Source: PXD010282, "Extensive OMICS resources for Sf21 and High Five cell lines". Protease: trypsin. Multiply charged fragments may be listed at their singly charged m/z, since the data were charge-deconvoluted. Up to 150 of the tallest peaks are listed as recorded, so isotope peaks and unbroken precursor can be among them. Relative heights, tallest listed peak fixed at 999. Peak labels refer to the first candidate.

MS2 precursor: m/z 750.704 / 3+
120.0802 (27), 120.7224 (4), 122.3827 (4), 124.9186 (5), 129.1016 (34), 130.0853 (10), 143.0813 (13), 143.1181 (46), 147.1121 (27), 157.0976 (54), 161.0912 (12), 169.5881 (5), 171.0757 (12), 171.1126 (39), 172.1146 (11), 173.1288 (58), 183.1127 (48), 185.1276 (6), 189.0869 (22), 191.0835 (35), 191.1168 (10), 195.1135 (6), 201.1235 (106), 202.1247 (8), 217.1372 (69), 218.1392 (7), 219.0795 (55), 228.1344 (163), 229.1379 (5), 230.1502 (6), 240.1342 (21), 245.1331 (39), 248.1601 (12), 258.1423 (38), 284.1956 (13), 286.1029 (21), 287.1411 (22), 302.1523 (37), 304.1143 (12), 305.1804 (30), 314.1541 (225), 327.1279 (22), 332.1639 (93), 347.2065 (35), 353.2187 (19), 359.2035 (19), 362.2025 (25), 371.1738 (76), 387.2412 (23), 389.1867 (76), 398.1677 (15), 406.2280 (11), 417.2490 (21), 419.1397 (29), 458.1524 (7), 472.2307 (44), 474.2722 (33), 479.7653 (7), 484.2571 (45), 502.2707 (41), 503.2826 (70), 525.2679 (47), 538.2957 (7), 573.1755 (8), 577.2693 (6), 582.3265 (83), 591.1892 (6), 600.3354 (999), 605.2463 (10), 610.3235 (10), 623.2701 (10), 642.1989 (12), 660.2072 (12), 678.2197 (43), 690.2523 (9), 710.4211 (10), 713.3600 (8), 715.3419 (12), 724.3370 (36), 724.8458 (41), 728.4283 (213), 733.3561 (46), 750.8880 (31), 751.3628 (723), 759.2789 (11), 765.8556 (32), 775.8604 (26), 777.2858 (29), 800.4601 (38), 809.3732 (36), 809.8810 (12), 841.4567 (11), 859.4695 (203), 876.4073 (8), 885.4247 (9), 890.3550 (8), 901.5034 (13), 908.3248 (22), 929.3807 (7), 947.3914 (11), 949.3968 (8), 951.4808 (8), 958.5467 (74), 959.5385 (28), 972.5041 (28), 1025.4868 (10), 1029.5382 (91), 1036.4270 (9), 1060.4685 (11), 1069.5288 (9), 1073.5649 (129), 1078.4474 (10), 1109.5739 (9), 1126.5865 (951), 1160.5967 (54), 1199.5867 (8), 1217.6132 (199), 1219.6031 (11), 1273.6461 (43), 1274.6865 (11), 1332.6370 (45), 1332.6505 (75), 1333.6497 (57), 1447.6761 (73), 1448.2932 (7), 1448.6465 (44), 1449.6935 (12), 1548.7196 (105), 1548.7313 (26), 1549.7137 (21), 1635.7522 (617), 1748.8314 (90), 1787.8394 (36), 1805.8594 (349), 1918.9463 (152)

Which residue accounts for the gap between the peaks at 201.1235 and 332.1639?
Between the peaks lies a gap of 131.0404, matching methionine (M), for which the residue mass is 131.0405.

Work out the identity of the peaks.
y1-H2O	129.1016
y1-NH3	130.0853
LG-CO internal	143.1181
y1	147.1121
ST-CO internal	161.0912
ST-H2O internal	171.0757
LG internal	171.1126
LG internal 13C	172.1146
a2	173.1288
b2-H2O	183.1127
ST internal	189.0869
SM-CO internal	191.0835
PP internal	195.1135
b2	201.1235
b2 13C	202.1247
ML-CO internal	217.1372
ML-CO internal 13C	218.1392
SM internal	219.0795
y2-H2O	230.1502
GIS-H2O internal	240.1342
ML internal	245.1331
y2	248.1601
GIS internal	258.1423
LGI internal	284.1956
STD-H2O internal	286.1029
MLG internal	302.1523
STD internal	304.1143
y3	305.1804
b3-H2O	314.1541
b3	332.1639
SMLG internal	389.1867
y4	406.2280
STDD internal	419.1397
a5	474.2722
b5-H2O	484.2571
b5	502.2707
y5	503.2826
y6-H2O	582.3265
y6	600.3354
y7-H2O	710.4211
y14-H2O^2	715.3419
y14^2	724.3370
y7	728.4283
y15-H2O^2	765.8556
y16-H2O^2	809.3732
y16-H2O^2 13C	809.8810
y8-H2O	841.4567
y8	859.4695
y9	958.5467
y20^2	1025.4868
y10	1073.5649
y11	1160.5967
y12	1217.6132
y13	1332.6505
y13 13C	1333.6497
y14	1447.6761
y15	1548.7196
y15 13C	1549.7137
y16	1635.7522
y17	1748.8314
y18-H2O	1787.8394
y18	1805.8594
y19	1918.9463

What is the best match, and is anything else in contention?
- ISMLGISTDDGSDVMKPPTGTK (0.99)

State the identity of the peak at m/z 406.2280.
The ion observed at m/z 406.2280 is y4. It represents the last 4 residues (TGTK), charge 1+.

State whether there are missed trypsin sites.
No missed cleavages.

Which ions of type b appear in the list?
b2, b3 and b5.